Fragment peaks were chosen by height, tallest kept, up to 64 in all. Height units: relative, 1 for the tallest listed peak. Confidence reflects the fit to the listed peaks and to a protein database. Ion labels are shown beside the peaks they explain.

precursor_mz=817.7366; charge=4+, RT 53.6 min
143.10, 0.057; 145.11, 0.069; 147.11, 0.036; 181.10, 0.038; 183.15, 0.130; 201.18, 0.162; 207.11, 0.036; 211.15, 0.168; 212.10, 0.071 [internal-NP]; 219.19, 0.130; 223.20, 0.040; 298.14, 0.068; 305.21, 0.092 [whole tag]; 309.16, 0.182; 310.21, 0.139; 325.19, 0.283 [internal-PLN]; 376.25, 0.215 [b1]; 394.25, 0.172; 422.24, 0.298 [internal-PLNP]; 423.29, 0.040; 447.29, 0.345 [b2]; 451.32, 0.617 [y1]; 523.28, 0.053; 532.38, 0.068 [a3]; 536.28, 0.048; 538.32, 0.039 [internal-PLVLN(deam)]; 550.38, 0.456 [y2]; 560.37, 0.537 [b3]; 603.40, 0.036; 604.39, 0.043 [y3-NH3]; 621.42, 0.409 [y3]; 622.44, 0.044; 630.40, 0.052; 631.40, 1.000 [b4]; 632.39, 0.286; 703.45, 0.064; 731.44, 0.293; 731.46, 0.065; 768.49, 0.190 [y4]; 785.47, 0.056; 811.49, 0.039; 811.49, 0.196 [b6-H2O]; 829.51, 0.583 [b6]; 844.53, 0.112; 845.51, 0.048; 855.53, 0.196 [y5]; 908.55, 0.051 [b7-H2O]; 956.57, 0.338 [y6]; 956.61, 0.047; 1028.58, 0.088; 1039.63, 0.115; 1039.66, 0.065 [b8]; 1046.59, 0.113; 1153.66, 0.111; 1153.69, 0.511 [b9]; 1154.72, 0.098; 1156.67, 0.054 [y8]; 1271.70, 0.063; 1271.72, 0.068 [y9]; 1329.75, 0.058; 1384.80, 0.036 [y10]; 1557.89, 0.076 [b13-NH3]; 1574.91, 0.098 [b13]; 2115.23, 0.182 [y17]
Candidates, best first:
  (itraq8)-AALAPTPLNPPNLPLVLN(deam)SITSFAVK(itraq8) (0.90)
Modifications: an iTRAQ 8-plex tag on the N-terminus, deamidation on N18 and an iTRAQ 8-plex tag on K26
Chemical formula: C138[13C]14H251N35[15N]2O41
Precursor mass error: +2.1 ppm
Explained intensity: 68%
Cleavages seen: 17 of 25
From protein: Tyrosinase copper-binding domain-containing protein (Ahy_A03g011642, A0A445DRB1)
Position in protein: 432-457

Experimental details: Source species: Arachis hypogaea. Experimental condition: run type: fraction series; material: shell; extract: high-pH reversed-phase peptide fraction; itraq channels: mixed treatment conditions. The protease used was trypsin. Mass spectrometer: TripleTOF 5600.